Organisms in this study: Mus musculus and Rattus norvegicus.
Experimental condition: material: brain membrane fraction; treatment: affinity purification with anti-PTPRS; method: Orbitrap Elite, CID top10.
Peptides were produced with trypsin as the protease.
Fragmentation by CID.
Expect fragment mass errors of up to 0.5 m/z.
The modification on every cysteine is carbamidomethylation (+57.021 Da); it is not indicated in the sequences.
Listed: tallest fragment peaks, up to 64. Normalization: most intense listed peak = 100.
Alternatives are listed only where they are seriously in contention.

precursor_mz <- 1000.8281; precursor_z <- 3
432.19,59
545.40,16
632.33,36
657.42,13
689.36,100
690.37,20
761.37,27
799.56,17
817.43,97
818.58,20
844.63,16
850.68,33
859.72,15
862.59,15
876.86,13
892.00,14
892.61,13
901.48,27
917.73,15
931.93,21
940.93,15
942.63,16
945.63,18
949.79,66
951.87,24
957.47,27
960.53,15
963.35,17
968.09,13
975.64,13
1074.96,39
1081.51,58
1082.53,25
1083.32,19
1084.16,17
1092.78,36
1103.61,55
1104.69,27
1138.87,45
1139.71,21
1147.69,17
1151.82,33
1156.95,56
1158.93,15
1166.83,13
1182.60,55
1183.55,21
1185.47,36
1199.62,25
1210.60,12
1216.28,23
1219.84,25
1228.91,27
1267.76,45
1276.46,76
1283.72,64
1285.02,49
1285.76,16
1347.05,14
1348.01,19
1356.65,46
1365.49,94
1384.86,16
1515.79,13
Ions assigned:
432.19 → y3
545.40 → y4
632.33 → y5
689.36 → y6
817.43 → y7
1081.51 → y9
1182.60 → y10
1283.72 → y11
949.79 → y17(2+)
761.37 → b7
975.64 → b9
1103.61 → b10
1515.79 → b14
859.72 → b16(2+)
960.53 → b18(2+)
1092.78 → b20(2+)
1156.95 → b21(2+)
1185.47 → b22(2+)
1228.91 → b23(2+)
1285.02 → b24(2+)
1365.49 → b25(2+)
892.00 → y16-18(2+)
957.47 → b9-18
850.68 → b16-18(2+)
1147.69 → b21-18(2+)
1219.84 → b23-18(2+)
862.59 → b8 or y23-18(3+)
690.37 → y6 M+1
818.58 → y7 M+1
1082.53 → y9 M+1
1104.69 → b10 M+1
1183.55 → y10 M+1
Rank 1: ADNPHLLTIQPDLSTTTTTYQGSLCPR (99%)
Mods: only the fixed ones
Intensity explained: 63%
Cleavages seen: 13 of 26
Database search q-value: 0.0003
Measured neutral mass: 2999.462 Da
Residues whose order the peaks leave open: A1-L7, T8-I9, P11-S14, T19-Y20, P26-R27